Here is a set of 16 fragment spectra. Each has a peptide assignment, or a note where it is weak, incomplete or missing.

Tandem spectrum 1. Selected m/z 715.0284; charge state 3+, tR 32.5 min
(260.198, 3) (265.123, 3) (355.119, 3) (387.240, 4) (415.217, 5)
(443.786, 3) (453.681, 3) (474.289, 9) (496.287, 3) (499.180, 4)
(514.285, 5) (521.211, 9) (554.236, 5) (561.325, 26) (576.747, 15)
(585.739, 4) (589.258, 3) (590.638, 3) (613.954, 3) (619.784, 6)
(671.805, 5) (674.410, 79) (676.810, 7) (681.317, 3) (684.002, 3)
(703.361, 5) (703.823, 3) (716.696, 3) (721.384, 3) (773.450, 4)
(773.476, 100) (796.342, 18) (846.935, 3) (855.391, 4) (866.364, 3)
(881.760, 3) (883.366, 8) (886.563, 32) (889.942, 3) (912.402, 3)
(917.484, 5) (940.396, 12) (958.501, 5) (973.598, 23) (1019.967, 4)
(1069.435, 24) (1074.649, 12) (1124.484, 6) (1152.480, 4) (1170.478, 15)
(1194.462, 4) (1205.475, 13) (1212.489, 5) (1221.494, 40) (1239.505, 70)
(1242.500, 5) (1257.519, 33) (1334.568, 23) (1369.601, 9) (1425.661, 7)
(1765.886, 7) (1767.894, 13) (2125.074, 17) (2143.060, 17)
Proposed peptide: DNPH[Carbamidomethyl]FQSGETSIVISDVLK
Estimated confidence: 50%
Lower-ranked matches: [Carbamidomethyl]-DNPHFQSGETSIVISDVLK (prob. 15%); D[Carbamidomethyl]NPHFQSGETSIVISDVLK (prob. 10%)
Too few site-determining ions to place the modification firmly.
Precursor neutral mass: 2142.063 Da
Matched peaks (best match): {"773.476": "y7", "674.410": "y6", "1239.505": "b11-H2O", "1257.519": "b11", "886.563": "y8", "561.325": "y5", "1069.435": "b9", "973.598": "y9", "796.342": "b6", "2143.060": "parent", "576.747": "b10-H2O(2+)", "1170.478": "b10", "940.396": "b8", "1074.649": "y10", "521.211": "b4", "474.289": "y4", "883.366": "b7", "676.810": "b12-H2O(2+)", "415.217": "internal-VISD", "1152.480": "b10-H2O", "387.240": "y7(2+)", "585.739": "b10(2+)", "260.198": "y2", "912.402": "a8", "443.786": "y8(2+)"}

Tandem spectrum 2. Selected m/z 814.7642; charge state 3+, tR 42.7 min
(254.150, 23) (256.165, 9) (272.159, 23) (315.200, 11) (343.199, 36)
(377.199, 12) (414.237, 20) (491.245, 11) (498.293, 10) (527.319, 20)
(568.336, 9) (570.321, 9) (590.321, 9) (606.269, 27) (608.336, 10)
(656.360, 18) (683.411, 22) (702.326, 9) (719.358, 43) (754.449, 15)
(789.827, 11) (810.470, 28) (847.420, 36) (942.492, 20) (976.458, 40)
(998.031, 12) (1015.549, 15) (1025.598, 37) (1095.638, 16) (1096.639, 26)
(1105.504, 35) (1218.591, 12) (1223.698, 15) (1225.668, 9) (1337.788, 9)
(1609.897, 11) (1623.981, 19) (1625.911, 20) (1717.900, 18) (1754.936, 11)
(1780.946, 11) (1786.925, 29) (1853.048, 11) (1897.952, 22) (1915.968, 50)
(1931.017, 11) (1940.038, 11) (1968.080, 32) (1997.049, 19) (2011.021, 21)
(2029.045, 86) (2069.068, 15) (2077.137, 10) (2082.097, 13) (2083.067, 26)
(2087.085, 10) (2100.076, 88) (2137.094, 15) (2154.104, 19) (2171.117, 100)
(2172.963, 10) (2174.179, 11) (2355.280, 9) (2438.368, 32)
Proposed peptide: ASIAALEAK[Carbamidomethyl]IAQLEEQLDNETK
Estimated confidence: 70%
Precursor neutral mass: 2441.271 Da
Matched peaks: {"2171.117": "y19", "2100.076": "y18", "2029.045": "y17", "1915.968": "y16", "719.358": "y6", "976.458": "y8", "1025.598": "b10", "847.420": "y7", "343.199": "b4", "1105.504": "y9", "1786.925": "y15", "606.269": "y5", "2083.067": "y18-NH3", "1096.639": "b11", "254.150": "b3-H2O", "272.159": "b3", "1897.952": "y16-H2O", "2011.021": "y17-H2O", "527.319": "b6", "414.237": "b5", "2154.104": "y19-NH3", "656.360": "b7", "2082.097": "y18-H2O", "377.199": "y3", "1218.591": "y10", "491.245": "y4", "702.326": "y6-NH3", "1337.788": "b13", "256.165": "internal-IAA"}

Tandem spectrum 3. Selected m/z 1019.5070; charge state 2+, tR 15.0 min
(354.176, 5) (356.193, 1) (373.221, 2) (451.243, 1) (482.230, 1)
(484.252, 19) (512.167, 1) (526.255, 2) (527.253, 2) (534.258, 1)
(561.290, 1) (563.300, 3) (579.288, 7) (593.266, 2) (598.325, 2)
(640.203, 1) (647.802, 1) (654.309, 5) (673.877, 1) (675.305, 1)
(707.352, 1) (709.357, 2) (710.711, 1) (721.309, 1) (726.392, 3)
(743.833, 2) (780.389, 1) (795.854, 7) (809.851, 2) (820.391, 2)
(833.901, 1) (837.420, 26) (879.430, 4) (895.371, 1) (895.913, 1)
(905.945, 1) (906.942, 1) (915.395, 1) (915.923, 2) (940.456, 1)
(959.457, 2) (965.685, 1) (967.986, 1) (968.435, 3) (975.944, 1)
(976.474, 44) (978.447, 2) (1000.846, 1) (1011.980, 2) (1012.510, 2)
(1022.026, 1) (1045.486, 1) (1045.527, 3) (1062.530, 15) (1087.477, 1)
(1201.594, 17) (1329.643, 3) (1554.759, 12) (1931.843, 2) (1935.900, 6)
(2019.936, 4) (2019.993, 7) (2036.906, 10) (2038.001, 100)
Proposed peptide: [Carbamidomethyl]-IGQQPQQPGAPPQQDYTK
Estimated confidence: 70%
Precursor neutral mass: 2036.999 Da
Matched peaks: {"2038.001": "parent", "976.474": "y8", "837.420": "b7", "484.252": "b4", "1201.594": "y11", "1062.530": "b10", "1554.759": "y14", "579.288": "internal-PQQPGA", "354.176": "internal-QQP", "654.309": "y5", "879.430": "y7", "1329.643": "y12", "563.300": "b5-H2O", "820.391": "b7-NH3", "709.357": "b6", "526.255": "y4", "959.457": "y8-NH3", "356.193": "b3", "905.945": "y16(2+)"}

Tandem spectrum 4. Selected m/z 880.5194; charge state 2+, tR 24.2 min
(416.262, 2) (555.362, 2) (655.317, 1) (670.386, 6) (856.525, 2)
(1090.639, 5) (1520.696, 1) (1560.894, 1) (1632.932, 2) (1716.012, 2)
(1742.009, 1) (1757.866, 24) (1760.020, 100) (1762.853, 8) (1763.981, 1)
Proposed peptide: KAGK[Carbamidomethyl]LDPHLVLDQLR
Estimated confidence: 35%
Precursor neutral mass: 1759.024 Da
Matched peaks: {"1760.020": "parent", "670.386": "b6", "1090.639": "y9", "416.262": "y3", "555.362": "b5", "856.525": "y7", "1560.894": "y13"}

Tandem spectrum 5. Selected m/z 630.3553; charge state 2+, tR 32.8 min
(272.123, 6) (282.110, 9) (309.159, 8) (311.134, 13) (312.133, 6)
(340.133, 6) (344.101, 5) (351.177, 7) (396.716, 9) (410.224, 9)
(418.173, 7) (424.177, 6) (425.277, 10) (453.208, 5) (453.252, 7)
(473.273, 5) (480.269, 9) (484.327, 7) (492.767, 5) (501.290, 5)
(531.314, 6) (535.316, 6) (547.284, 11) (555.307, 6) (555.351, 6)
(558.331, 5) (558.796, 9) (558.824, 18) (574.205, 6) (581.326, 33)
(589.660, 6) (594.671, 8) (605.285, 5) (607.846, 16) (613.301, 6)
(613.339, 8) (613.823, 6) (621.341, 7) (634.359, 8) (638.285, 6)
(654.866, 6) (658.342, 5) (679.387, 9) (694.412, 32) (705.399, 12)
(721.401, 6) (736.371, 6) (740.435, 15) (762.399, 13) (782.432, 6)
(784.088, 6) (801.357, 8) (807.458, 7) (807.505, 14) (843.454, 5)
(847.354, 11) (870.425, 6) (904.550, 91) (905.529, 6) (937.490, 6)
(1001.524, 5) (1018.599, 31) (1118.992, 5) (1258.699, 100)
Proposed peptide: [Carbamidomethyl]-SPNPLLTFSVK
Estimated confidence: 85%
Calculated mass: 1258.6921 Da; Mass error: +3.1 ppm; Taxon: Mus musculus; Precursor neutral mass: 1258.696 Da
Matched peaks: {"904.550": "y8", "581.326": "y5", "694.412": "y6", "1018.599": "y9", "807.505": "y7", "425.277": "internal-PLLT", "679.387": "b6", "309.159": "internal-PNP", "621.341": "parent-H2O(2+)", "501.290": "y9-NH3(2+)", "558.331": "y10(2+)", "453.208": "b4"}

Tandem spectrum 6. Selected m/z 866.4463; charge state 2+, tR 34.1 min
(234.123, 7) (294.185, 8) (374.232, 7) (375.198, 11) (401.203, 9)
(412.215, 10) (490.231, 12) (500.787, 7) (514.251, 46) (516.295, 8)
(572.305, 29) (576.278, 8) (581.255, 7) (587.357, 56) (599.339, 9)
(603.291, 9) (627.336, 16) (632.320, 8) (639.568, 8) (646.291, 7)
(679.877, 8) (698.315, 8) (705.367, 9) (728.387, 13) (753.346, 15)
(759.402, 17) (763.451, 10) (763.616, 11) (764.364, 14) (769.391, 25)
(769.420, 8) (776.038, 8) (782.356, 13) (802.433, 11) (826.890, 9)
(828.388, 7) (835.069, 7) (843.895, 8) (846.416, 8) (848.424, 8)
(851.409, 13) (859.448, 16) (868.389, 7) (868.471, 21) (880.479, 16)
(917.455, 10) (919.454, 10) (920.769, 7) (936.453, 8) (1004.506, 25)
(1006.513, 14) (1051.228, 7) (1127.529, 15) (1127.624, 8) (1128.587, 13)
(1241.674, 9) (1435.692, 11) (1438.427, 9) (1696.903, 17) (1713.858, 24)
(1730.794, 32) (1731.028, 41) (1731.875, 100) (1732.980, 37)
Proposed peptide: [Carbamidomethyl]-LDLDLTSDSQPPVFK
Estimated confidence: 65%
Precursor neutral mass: 1730.878 Da
Matched peaks: {"1731.875": "parent", "587.357": "y5", "514.251": "b4", "1004.506": "y9", "627.336": "b5", "1127.529": "b10-H2O", "728.387": "b6", "802.433": "y7", "917.455": "y8", "599.339": "a5", "294.185": "y2"}

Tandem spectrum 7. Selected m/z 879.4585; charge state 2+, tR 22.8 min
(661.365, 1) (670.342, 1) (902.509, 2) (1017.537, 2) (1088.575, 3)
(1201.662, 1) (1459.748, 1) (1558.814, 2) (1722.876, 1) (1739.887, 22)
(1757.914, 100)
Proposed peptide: QAVEELADQLEQTKR
Estimated confidence: 90%
Calculated mass: 1756.8955 Da; Mass error: +3.9 ppm; Taxon: Mus musculus; Precursor neutral mass: 1756.902 Da; Peptide ends: one end was not made by the enzyme
Matched peaks: {"1757.914": "parent", "1088.575": "y9", "1017.537": "y8", "902.509": "y7", "1558.814": "y13", "1201.662": "y10", "1459.748": "y12", "661.365": "y5", "670.342": "b6"}

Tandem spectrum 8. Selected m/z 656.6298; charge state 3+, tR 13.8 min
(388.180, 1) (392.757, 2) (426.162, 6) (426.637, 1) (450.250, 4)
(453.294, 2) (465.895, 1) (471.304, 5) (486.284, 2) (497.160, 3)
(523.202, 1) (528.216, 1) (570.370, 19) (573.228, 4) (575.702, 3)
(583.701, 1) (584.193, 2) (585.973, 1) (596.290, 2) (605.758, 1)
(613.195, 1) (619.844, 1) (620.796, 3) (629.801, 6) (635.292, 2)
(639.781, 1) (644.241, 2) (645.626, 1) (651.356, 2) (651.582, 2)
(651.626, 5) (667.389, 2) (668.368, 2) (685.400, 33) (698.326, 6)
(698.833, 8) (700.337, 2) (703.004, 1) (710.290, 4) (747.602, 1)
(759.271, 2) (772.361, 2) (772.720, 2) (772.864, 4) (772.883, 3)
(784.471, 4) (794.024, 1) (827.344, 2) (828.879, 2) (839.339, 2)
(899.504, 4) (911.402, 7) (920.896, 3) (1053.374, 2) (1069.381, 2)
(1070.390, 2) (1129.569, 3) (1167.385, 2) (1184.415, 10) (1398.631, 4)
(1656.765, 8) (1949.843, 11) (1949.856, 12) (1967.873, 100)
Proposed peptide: [Glu->pyro-Glu]-EAENFHEDDDVDVRPAK
Estimated confidence: 70%
Precursor neutral mass: 1966.868 Da
Matched peaks: {"1967.873": "parent", "685.400": "y6", "570.370": "y5", "1184.415": "b10", "1656.765": "y14", "698.833": "y12(2+) isotope", "911.402": "b16(2+)", "629.801": "y11(2+)", "426.162": "b4", "698.326": "y12(2+)", "471.304": "y4", "784.471": "y7", "710.290": "b6", "899.504": "y8", "573.228": "b5", "450.250": "y8(2+)", "497.160": "internal-HEDD", "620.796": "y11-H2O(2+)", "1129.569": "y10", "839.339": "b7", "1070.390": "b9 isotope", "1069.381": "b9", "828.879": "y14(2+)", "668.368": "y6-NH3", "584.193": "b10-NH3(2+)", "1167.385": "b10-NH3", "453.294": "y4-H2O", "667.389": "y6-H2O", "827.344": "b14(2+)", "583.701": "b10-H2O(2+)"}

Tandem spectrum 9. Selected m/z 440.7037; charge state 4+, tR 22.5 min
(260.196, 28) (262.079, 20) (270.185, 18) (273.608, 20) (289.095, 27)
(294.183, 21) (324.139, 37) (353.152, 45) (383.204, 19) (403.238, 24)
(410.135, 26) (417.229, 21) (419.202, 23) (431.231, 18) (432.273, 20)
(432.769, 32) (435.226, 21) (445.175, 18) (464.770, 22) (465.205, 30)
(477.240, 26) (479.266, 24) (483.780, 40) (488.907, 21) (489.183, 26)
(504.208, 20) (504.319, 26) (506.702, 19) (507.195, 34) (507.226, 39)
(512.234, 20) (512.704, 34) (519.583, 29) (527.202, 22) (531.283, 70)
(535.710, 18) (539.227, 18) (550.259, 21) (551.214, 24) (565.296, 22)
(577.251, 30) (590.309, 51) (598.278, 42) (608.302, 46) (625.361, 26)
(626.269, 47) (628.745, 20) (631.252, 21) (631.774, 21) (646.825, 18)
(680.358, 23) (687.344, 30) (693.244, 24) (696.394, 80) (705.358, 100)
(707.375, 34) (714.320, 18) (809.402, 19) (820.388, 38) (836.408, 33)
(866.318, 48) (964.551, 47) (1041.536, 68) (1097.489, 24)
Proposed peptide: none found
Precursor neutral mass: 1758.786 Da

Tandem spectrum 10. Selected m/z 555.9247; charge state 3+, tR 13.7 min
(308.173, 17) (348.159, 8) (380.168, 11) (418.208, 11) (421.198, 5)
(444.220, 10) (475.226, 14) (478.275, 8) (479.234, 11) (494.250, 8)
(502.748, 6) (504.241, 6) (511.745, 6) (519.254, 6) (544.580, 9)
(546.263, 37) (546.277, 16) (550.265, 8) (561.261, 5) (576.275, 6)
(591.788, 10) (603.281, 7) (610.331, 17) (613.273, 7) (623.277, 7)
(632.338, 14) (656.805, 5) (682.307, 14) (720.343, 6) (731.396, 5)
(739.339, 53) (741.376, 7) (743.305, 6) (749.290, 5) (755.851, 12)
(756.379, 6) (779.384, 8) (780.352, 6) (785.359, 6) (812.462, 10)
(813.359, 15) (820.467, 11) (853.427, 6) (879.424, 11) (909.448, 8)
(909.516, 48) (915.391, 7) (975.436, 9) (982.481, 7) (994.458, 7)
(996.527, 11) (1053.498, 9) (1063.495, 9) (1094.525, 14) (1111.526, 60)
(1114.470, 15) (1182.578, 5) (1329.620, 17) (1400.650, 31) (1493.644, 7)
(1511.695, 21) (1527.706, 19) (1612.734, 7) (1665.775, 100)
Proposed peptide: HQAFEAELH[Carbamidomethyl]ANADR
Estimated confidence: 70%
Precursor neutral mass: 1664.752 Da
Matched peaks: {"1665.775": "parent", "546.263": "y5", "1400.650": "y12", "1511.695": "y13-NH3", "1329.620": "y11", "813.359": "b7", "475.226": "y4", "755.851": "y13-H2O(2+)", "418.208": "y7-H2O(2+)", "380.168": "internal-H[Carbamidomethyl]AN", "591.788": "y10(2+)", "1053.498": "y9", "613.273": "b5", "982.481": "y8", "853.427": "y7", "785.359": "a7", "656.805": "y11-NH3(2+)"}

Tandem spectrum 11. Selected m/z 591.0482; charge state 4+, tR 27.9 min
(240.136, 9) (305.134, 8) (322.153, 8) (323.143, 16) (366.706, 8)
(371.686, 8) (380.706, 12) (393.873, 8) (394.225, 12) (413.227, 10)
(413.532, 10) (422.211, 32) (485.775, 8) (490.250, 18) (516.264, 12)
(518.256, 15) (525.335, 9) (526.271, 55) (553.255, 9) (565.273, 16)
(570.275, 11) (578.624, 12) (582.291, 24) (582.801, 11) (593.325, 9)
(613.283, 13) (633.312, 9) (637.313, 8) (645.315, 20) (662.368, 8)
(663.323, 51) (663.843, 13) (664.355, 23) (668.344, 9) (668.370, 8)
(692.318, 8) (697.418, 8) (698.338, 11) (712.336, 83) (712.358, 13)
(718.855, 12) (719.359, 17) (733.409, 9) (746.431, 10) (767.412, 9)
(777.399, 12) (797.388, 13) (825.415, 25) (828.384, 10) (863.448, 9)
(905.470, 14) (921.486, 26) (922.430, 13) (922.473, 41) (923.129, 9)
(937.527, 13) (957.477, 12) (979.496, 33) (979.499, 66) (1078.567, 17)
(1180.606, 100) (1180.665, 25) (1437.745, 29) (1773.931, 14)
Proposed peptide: GQHVPGSPFQFTVGPLGEGGAH[Carbamidomethyl]K
Estimated confidence: 65%
Precursor neutral mass: 2360.164 Da
Matched peaks: {"712.336": "y7", "526.271": "y5", "663.323": "b7", "922.473": "y9", "979.496": "y10", "422.211": "b4", "825.415": "y8", "645.315": "b7-H2O", "490.250": "y10(2+)", "1078.567": "y11", "719.359": "y14-NH3(2+)", "323.143": "b3", "518.256": "b10(2+)", "663.843": "y13(2+)", "718.855": "y14-H2O(2+)", "633.312": "b12-H2O(2+)", "371.686": "b8-H2O(2+)", "305.134": "b3-H2O", "393.873": "y12(3+)", "637.313": "y6-H2O"}

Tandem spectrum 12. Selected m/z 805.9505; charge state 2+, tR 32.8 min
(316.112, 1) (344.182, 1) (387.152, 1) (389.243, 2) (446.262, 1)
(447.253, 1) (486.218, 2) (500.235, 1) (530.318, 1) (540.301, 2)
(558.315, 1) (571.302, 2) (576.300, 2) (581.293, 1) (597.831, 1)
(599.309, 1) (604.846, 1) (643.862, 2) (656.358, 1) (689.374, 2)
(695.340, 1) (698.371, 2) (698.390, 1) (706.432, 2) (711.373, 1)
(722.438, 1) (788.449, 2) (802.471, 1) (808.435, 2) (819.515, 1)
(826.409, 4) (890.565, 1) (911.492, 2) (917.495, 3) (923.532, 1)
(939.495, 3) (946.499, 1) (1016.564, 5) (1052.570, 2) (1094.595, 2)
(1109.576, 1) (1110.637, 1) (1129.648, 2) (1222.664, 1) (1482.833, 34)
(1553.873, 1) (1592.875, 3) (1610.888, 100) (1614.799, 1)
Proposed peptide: no peptide assigned
Precursor neutral mass: 1609.886 Da

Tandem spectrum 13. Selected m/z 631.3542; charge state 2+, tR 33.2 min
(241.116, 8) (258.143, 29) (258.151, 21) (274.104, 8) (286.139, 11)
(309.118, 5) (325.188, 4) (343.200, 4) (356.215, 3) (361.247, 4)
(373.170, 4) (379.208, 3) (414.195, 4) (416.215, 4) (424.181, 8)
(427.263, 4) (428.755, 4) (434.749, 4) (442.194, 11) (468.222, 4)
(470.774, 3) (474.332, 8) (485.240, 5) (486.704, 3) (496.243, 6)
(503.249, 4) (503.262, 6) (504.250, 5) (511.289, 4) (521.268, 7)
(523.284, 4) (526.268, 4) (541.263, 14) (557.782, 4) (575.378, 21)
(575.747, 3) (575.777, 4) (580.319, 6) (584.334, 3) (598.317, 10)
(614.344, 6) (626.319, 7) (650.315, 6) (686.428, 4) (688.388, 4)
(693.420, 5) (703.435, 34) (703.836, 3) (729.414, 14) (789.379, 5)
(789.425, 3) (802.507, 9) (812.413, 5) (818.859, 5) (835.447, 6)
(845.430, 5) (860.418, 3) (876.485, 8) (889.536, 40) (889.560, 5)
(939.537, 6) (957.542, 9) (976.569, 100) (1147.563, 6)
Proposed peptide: [Carbamidomethyl]-DLSSVQTLLTK
Estimated confidence: 60%
Lower-ranked matches: D[Carbamidomethyl]LSSVQTLLTK (prob. 10%)
Too few site-determining ions to place the modification firmly.
Precursor neutral mass: 1260.694 Da
Matched peaks (best match): {"976.569": "y9", "889.536": "y8", "703.435": "y6", "258.143": "a2", "575.378": "y5", "541.263": "b5-H2O", "286.139": "b2", "442.194": "b4-H2O", "802.507": "y7", "474.332": "y4", "373.170": "b3", "416.215": "internal-SVQT", "343.200": "internal-QTL", "361.247": "y3", "325.188": "internal-QTL-H2O"}

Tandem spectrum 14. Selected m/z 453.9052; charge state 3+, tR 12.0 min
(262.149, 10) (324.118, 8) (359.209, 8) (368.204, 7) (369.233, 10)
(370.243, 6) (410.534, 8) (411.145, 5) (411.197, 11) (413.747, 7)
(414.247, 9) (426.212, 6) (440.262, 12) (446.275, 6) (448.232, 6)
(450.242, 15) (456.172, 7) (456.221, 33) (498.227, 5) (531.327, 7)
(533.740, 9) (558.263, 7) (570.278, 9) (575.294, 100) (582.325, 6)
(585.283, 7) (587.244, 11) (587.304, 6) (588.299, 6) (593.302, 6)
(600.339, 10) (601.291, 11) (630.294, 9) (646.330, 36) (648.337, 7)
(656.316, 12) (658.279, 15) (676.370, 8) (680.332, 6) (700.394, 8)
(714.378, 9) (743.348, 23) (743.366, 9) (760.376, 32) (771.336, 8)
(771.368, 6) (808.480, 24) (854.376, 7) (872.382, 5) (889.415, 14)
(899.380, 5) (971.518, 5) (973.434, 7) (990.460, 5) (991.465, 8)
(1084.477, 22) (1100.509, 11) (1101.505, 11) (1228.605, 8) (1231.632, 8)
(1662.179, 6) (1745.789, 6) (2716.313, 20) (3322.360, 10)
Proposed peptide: LKQTENAFS[Dehydrated]PSR
Estimated confidence: 85%
Calculated mass: 1358.6943 Da; Mass error: -0.4 ppm; Taxon: Mus musculus; Precursor neutral mass: 1358.694 Da
Matched peaks: {"575.294": "y5", "646.330": "y6", "760.376": "y7", "743.348": "y7-NH3", "889.415": "y8", "1101.505": "y10-NH3", "411.197": "y4-NH3", "1100.509": "y10-H2O", "262.149": "y2", "600.339": "b5", "714.378": "b6", "359.209": "y3", "1228.605": "y11-H2O", "558.263": "y5-NH3", "973.434": "y9-NH3", "582.325": "b5-H2O", "593.302": "b11(2+)", "370.243": "b3", "448.232": "parent-NH3(3+)", "872.382": "y8-NH3", "990.460": "y9"}

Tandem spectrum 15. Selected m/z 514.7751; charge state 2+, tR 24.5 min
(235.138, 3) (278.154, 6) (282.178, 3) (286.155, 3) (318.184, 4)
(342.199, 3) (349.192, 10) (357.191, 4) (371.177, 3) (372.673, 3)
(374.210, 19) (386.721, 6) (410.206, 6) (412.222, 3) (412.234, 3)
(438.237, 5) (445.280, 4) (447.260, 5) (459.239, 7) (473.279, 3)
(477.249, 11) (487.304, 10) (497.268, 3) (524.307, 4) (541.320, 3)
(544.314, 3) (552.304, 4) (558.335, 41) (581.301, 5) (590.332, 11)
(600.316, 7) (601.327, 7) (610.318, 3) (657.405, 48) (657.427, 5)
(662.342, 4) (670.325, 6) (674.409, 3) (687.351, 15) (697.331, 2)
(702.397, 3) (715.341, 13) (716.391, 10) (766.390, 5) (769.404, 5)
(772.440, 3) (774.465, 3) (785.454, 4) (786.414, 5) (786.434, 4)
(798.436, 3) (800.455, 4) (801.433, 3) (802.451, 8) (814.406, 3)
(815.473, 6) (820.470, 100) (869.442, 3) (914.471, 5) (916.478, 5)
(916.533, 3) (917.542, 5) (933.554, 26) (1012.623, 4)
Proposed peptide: LEVN[Ammonia-loss]LQAMK
Estimated confidence: 90%
Calculated mass: 1027.5372 Da; Mass error: -1.5 ppm; Taxon: Mus musculus; Precursor neutral mass: 1027.536 Da
Matched peaks: {"687.351": "y6", "590.332": "y5", "477.249": "y4", "349.192": "y3", "459.239": "y4-H2O", "670.325": "y6-NH3", "278.154": "y2", "786.414": "y7", "552.304": "b5", "524.307": "a5", "662.342": "b6-H2O", "342.199": "b3"}

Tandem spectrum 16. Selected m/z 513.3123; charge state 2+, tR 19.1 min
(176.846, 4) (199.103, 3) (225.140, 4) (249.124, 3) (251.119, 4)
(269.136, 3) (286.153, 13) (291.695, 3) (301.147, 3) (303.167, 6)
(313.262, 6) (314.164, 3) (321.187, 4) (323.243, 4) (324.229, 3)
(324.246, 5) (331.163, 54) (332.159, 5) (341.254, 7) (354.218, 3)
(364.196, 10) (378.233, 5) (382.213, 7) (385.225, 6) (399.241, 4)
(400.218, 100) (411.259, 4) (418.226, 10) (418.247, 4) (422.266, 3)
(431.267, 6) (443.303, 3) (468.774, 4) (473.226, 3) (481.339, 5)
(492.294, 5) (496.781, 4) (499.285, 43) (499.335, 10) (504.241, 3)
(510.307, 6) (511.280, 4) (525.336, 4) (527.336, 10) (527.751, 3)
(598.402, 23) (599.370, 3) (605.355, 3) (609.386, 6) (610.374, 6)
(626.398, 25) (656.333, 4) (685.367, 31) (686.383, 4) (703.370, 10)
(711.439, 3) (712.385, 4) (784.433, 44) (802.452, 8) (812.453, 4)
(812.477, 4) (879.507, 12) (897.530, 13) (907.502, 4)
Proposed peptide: KLVWVPSS[Dehydrated]K
Estimated confidence: 45%
Lower-ranked matches: KLVWVPS[Dehydrated]SK (prob. 40%)
Too few site-determining ions to place the modification firmly.
Taxon: Mus musculus; Precursor neutral mass: 1024.610 Da
Matched peaks (best match): {"400.218": "y4", "784.433": "y7", "499.285": "y5", "685.367": "y6", "626.398": "b5", "598.402": "a5", "897.530": "y8", "286.153": "internal-VW", "879.507": "b8", "527.336": "b4", "499.335": "a4", "382.213": "y4-H2O", "341.254": "b3", "385.225": "internal-VWV", "510.307": "b4-NH3", "313.262": "a3", "609.386": "b5-NH3", "303.167": "y3", "323.243": "b3-H2O", "399.241": "internal-LVW", "324.229": "b3-NH3"}

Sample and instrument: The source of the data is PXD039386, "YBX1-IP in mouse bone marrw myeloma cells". Sample: Mus musculus. Recorded for this sample: material: bone marrow myeloma cells; treatment: immunoprecipitation with anti-YBX1 antibody; extract: YBX1 immunoprecipitate, in-gel trypsin digest. Protein digestion was performed with trypsin. Setup: Q Exactive HF, CID.